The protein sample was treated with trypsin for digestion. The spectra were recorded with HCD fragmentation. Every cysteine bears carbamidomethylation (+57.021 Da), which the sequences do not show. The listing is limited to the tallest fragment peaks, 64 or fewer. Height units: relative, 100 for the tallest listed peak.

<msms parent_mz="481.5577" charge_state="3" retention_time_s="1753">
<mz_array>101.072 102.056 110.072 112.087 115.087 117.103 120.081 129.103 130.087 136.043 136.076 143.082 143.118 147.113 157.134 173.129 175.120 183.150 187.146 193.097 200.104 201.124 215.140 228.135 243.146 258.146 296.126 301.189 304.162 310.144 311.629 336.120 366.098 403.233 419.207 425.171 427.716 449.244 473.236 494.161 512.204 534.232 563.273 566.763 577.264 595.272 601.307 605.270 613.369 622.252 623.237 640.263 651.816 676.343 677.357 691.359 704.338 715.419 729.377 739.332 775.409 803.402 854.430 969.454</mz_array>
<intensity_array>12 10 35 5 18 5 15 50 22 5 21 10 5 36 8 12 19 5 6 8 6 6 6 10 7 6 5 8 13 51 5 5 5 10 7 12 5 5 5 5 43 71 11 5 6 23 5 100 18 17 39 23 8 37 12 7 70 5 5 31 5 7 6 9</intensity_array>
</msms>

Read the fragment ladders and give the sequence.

Given a precursor m/z of 481.5577 and a charge of 3+, the neutral mass equals 1441.651 Da.

For the y series, read from the C-terminus and start from water plus a proton (19.018):
y1 147.113: +128.095 = K
y2 310.144: +163.031 = M(+31.99)
y3 425.171: +115.027 = D
y4 512.204: +87.033 = S
y5 640.263: +128.059 = Q
y6 739.332: +99.069 = V
Interval from the last y ion to the full peptide (MH+): 703.33 = an unread stretch

b series, N-terminal end first, starting from the mass of a proton (1.007):
b? 419.207: +418.200 = an unread stretch
b? 534.232: +115.025 = D
b? 605.270: +71.038 = A
b? 704.338: +99.068 = V
b? 803.402: +99.064 = V

Combined: [418.200 Da]DAVVQSDM(diox)K. These steps give only the mass of each gap.

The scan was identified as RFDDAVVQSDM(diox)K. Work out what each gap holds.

418.200: RFD, 418.196 by calculation
Calculated mass 1441.651 Da; observed 1441.651 Da.

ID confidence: probable
Annotation:
* 101.072 = Q immonium
* 112.087 = R-17 immonium
* 120.081 = F immonium
* 129.103 = y1-18
* 130.087 = y1-17
* 147.113 = y1
* 228.135 = int. VQ
* 310.144 = y2
* 311.629 = y5-18^2
* 366.098 = int. SDM(diox)
* 419.207 = b3
* 425.171 = y3
* 512.204 = y4
* 534.232 = b4
* 605.270 = b5
* 622.252 = y5-18
* 623.237 = y5-17
* 640.263 = y5
* 676.343 = a6
* 704.338 = b6
* 739.332 = y6
* 775.409 = a7
* 803.402 = b7